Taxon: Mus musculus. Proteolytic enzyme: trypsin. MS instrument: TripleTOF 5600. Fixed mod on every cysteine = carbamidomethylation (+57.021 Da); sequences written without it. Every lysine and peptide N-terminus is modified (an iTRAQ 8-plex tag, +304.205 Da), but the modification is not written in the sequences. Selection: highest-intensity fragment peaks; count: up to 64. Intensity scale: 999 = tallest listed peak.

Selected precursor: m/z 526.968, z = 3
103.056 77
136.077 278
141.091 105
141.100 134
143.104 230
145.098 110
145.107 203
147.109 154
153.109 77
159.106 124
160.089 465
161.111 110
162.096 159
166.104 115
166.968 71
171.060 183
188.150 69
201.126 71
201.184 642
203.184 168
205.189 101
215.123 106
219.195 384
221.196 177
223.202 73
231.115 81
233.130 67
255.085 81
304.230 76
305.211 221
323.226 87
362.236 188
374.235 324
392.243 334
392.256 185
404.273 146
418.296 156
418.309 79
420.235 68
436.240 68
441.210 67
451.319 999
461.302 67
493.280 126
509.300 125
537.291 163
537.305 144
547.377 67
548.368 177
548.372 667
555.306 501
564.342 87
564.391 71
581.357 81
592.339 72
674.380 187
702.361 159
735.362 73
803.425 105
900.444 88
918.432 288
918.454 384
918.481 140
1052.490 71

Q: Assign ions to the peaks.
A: y_1 +K (451.319) | y_2 +P (548.372) | b_1 +S (392.243) | b_2 +Y (555.306) | b_4 +FT (803.425) | b_5 +D (918.454) | b_5-18 (900.444) | a_3 (674.380) | Y immonium (136.077) | cleaved tag (305.211)

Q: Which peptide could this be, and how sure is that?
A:
1. SYFTDLPK (prob. 99%)

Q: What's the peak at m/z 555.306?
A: m/z: 555.306 | Ion: b_2 | Description: the first 2 residues (SY), charge 1+

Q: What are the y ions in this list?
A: y1 and y2.